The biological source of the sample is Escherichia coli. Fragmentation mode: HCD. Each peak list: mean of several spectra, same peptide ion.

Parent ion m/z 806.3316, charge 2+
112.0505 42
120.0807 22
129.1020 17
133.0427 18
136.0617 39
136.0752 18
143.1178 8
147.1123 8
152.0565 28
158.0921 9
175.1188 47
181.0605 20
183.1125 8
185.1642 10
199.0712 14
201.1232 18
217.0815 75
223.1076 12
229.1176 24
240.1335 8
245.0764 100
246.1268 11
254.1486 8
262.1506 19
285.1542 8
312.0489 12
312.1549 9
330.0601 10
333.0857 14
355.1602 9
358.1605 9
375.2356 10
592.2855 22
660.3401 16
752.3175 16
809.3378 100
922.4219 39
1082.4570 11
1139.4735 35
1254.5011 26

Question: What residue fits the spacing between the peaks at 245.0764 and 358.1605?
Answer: A gap of 113.0841 fits leucine or isoleucine (L/I), residue mass 113.0841.

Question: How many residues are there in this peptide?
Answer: 14 residues long.

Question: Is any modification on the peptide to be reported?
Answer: Yes, it is modified: carbamidomethylation on C6, carbamidomethylation on C9 and carbamidomethylation on C11.

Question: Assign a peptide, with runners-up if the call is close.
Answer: DELDGC(cam)IGC(cam)GC(cam)LSR, probability 0.99

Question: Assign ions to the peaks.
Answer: 175.1188: y1 +R | 262.1506: y2 +S | 375.2356: y3 +L | 592.2855: y5 +GC(cam) | 752.3175: y6 +C(cam) | 809.3378: y7 +G | 922.4219: y8 +I | 1082.4570: y9 +C(cam) | 1139.4735: y10 +G | 1254.5011: y11 +D | 245.0764: b2 +DE | 358.1605: b3 +L | 158.0921: y1-17 | 217.0815: a2 | 183.1125: int LS-18 | 201.1232: int LS | 229.1176: int LD | 333.0857: int DGC(cam) | 133.0427: Imm-C(cam)